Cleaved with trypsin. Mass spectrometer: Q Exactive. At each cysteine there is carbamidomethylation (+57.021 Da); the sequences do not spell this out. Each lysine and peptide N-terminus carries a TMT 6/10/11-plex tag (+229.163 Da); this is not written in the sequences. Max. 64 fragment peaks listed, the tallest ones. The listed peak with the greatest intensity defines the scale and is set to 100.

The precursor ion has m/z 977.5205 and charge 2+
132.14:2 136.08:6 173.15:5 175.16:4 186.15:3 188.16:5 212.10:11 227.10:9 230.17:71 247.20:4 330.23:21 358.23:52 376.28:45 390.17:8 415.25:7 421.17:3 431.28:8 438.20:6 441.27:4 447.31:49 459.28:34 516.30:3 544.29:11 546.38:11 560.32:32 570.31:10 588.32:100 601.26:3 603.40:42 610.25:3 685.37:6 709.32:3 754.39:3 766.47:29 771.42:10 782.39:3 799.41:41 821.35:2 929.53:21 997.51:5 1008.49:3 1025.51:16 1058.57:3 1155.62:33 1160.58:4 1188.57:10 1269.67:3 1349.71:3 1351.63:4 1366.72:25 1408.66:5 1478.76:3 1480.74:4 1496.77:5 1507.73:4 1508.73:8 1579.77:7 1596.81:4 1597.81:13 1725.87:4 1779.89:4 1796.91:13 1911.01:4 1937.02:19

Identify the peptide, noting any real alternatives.
QTEPNPEYYGVAK - 0.99

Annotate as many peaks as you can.
136.08 imm(Y)
212.10 int(PN)
227.10 int(EP)
230.17 intact tag
330.23 a1
358.23 b1
376.28 y1
390.17 int(PEY)
431.28 a2
438.20 int(EPNP)
441.27 b2-H2O
447.31 y2
459.28 b2
546.38 y3
560.32 a3
570.31 b3-H2O
588.32 b3
601.26 int(PNPEY)
603.40 y4
610.25 int(PEYYG)
685.37 b4
709.32 int(PEYYGV)
766.47 y5
771.42 a5
782.39 b5-NH3
799.41 b5
929.53 y6
997.51 a7
1008.49 b7-NH3
1025.51 b7
1058.57 y7
1155.62 y8
1160.58 a8
1188.57 b8
1269.67 y9
1351.63 b9
1366.72 y10
1408.66 b10
1507.73 b11
1579.77 y12-NH3
1596.81 y12